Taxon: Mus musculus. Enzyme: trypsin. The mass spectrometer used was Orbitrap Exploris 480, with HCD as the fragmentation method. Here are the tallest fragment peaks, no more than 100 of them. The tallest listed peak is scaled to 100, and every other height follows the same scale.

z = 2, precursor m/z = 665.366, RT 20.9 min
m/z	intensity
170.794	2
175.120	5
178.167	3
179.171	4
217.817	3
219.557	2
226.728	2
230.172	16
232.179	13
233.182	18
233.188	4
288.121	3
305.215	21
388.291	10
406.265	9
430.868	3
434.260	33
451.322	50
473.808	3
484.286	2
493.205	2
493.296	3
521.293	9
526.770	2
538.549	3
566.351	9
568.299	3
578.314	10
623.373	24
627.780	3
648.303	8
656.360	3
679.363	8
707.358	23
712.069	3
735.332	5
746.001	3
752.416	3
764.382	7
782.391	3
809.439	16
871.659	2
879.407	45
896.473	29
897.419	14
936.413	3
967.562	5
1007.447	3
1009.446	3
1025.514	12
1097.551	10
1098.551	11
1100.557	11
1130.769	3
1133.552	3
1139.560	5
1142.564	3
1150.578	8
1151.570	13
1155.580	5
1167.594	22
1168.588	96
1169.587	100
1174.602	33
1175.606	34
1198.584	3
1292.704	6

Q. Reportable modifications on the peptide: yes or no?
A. Yes. On the peptide: a TMTpro tag on the N-terminus and a TMTpro tag on K7.

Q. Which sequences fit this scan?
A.
1. [+304.2071]-ESGEGDK[+304.2071]	99%

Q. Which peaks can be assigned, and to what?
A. 305.215 [tag ion], 406.265 [a1], 434.260 [b1], 451.322 [y1], 493.296 [a2], 521.293 [b2], 566.351 [y2], 578.314 [b3], 623.373 [y3], 656.360 [prec-H2O++], 679.363 [a4], 707.358 [b4], 752.416 [y4], 764.382 [b5], 809.439 [y5], 879.407 [b6], 896.473 [y6]

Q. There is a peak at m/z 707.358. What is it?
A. Ion b4 is the peak at m/z 707.358: the first 4 residues (ESGE), charge 1+.

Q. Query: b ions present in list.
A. b1, b2, b3, b4, b5 and b6.

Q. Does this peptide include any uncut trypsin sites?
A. Missed cleavages: none.

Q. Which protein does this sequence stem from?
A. Kinesin-like protein KIF21A (Kif21a, Q9QXL2), residues 976 to 982.